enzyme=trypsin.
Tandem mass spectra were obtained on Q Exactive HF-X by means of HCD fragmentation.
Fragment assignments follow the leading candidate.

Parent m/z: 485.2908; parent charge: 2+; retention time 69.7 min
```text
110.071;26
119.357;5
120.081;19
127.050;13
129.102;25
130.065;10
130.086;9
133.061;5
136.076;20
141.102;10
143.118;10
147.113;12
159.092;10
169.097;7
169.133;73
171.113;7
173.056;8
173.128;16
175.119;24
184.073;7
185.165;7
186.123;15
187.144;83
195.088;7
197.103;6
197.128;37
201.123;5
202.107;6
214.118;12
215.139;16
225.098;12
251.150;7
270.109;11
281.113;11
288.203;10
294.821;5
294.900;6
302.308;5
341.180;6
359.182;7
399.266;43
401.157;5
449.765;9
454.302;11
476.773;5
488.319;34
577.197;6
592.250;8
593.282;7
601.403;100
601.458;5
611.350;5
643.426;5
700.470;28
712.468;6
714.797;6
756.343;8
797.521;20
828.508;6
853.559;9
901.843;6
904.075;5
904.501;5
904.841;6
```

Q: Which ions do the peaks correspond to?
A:
  175.119 y1
  288.203 y2
  488.319 y4
  601.403 y5
  700.470 y6
  797.521 y7
  399.266 y7^2
  173.056 b2
  270.109 b3
  476.773 parent-17^2

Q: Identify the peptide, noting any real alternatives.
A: GDPVLTVLR
Match confidence: 0.99

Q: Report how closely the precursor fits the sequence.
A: The calculated m/z comes out at 485.2900, for an error of +1.6 ppm.

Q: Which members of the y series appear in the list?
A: y1, y2, y4, y5, y6 and y7.